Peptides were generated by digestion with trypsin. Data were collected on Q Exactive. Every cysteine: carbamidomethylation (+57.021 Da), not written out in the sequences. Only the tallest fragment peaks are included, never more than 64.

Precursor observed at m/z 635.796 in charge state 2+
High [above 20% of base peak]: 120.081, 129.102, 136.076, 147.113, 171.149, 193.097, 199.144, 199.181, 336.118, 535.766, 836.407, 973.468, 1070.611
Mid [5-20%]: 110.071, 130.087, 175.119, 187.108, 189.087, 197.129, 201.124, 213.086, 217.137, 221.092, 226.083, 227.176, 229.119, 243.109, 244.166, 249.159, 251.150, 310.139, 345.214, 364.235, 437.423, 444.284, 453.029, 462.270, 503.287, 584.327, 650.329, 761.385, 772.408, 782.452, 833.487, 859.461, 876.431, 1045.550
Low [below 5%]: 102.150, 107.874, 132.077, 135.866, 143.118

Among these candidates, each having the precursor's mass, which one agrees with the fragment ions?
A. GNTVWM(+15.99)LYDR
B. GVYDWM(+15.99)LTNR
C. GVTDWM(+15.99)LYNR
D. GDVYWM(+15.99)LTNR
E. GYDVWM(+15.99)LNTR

E fits best. b and y ions matched: 1 for A, 4 for B, 1 for C, 4 for D and 6 for E.

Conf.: 0.99
Peak labels: 136.076 immonium Y, 175.119 y1, 193.097 a2, 221.092 b2, 336.118 b3, 503.287 y4, 650.329 y5, 772.408 y6-CH4SO, 836.407 y6